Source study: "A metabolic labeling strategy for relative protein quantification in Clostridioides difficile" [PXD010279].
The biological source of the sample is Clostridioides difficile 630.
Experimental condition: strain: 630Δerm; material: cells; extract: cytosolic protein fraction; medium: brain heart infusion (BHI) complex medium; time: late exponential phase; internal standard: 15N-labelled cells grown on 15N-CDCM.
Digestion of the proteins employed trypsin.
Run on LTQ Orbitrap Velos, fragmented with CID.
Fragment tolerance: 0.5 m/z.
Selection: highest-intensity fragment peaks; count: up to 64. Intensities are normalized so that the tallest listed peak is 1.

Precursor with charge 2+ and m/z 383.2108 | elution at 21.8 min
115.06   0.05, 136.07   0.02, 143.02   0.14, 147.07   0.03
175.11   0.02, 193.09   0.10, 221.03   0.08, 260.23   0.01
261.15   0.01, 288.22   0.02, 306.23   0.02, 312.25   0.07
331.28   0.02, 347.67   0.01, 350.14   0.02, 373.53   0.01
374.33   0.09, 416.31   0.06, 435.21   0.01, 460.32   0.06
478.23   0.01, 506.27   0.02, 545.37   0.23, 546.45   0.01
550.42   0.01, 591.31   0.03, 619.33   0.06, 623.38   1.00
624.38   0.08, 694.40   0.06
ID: AAYEAIK, near certain, 99%
Modifications: none | Calculated monoisotopic mass: 764.4069 Da | Bond coverage: 6 of 6 | From protein: Electron transfer flavoprotein subunit alpha (etfA3, Q18AQ5) | Protein positions: 80-86 | Stretches of unproven order: none
Peak annotations:
* 115.06 = a2+
* 136.07 = imm. Y
* 143.02 = b2+
* 147.07 = y1+
* 260.23 = y2+
* 312.25 = y5++
* 331.28 = y3+
* 374.33 = parent-H2O++
* 435.21 = b4+
* 460.32 = y4+
* 506.27 = b5+
* 591.31 = a6+
* 619.33 = b6+
* 623.38 = y5+
* 624.38 = y5+ M+1
* 694.40 = y6+